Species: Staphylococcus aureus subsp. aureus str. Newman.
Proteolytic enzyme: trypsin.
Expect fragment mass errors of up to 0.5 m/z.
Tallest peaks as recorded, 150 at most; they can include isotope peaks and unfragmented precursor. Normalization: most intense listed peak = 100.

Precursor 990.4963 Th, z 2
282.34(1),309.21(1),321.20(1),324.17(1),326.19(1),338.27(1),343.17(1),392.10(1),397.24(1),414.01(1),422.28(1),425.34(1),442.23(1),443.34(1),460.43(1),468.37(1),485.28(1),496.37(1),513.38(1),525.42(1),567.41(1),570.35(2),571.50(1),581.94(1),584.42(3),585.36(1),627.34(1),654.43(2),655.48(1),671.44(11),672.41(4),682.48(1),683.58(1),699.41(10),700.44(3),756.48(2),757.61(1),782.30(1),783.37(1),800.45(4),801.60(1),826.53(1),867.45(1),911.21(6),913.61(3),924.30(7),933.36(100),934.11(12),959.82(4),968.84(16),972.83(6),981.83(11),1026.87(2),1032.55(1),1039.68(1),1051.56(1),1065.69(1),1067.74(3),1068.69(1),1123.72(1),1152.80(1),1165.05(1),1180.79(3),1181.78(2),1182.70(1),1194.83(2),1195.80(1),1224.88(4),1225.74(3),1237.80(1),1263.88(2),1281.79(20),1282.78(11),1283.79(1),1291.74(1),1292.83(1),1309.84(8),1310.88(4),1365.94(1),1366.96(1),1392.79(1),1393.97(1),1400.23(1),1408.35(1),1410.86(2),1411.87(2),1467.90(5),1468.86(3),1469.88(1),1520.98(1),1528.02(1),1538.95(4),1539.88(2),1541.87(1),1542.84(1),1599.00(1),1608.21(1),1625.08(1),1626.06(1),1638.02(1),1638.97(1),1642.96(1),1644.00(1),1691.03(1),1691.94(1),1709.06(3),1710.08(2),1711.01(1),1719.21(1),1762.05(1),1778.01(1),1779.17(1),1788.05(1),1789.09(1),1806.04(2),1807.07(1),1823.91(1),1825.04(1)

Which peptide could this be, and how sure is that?
1. DRAVAGEGPTLIETMTYR (99%)

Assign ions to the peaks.
y5 671.44 | y6 800.45 | y7 913.61 | y10 1224.88 | y11 1281.79 | y13 1467.90 | y14 1538.95 | y16 1709.06 | y17++ 933.36 | b7 699.41 | b11 1067.74 | b12 1180.79 | b13 1309.84 | b17 1806.04 | y17-H2O++ 924.30 | parent-H2O++ 981.83 | y5 M+1 672.41 | b7 M+1 700.44 | y6 M+1 801.60 | b11 M+1 1068.69 | b12 M+1 1181.78 | y10 M+1 1225.74 | y11 M+1 1282.78 | b13 M+1 1310.88 | y13 M+1 1468.86 | y14 M+1 1539.88 | y16 M+1 1710.08 | b17 M+1 1807.07

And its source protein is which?
Pyruvate dehydrogenase E1 component subunit alpha (pdhA, P60089), residues 252 to 269.